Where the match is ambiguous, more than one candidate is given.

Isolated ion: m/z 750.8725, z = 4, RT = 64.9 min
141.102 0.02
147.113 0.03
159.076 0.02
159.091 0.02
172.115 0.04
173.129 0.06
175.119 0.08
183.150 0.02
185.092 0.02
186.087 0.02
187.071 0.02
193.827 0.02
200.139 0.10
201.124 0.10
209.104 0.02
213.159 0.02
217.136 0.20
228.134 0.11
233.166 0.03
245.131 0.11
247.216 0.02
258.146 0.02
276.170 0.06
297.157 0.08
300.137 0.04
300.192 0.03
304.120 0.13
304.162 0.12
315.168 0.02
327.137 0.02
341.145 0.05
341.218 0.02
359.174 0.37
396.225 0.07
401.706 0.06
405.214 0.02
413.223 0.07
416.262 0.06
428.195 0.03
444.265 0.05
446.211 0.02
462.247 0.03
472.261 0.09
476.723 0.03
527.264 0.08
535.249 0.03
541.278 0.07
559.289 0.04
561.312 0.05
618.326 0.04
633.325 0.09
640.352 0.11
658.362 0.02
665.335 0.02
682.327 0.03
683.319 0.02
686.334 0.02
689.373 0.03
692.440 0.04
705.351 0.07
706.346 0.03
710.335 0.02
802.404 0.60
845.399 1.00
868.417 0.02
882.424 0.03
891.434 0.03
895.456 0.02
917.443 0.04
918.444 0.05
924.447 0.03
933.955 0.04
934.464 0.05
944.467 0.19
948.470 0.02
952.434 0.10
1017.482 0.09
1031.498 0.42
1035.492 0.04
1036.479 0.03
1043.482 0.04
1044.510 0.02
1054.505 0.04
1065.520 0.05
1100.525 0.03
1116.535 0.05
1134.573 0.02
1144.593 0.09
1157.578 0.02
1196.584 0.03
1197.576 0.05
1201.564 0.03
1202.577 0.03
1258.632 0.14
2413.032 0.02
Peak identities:
mz,ion
159.091,imm(W)
175.119,y1
297.157,int VQS-H2O
315.168,int VQS
341.218,int LVQ
396.225,int NAIP
401.706,y7^2
416.262,y3
446.211,b8^2
462.247,b4
561.312,b5
618.326,y5
689.373,b6
705.351,y6
710.335,int PFWAHA
802.404,y7
891.434,b8
933.955,y17^2
934.464,y17^2 iso1
948.470,b9
1017.482,b10-H2O
1035.492,b10
1043.482,b20^2
1116.535,b11-H2O
1134.573,b11
1157.578,y11
Candidate peptides:
  GPH(+57.02)LVQSDGSVPFWAHAGNAIPSSDQIR (confidence 0.45)
  (+57.02)-GPHLVQSDGSVPFWAHAGNAIPSSDQIR (confidence 0.20)
  something unlisted (confidence 0.35)
Precursor neutral mass: 2999.461 Da

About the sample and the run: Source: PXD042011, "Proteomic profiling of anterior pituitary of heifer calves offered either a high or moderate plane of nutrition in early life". Organism of origin: Bos taurus. Conditions of this sample: material: anterior pituitary; time: 21 weeks of age. The proteins were cleaved with trypsin. Measured on Q Exactive HF (HCD).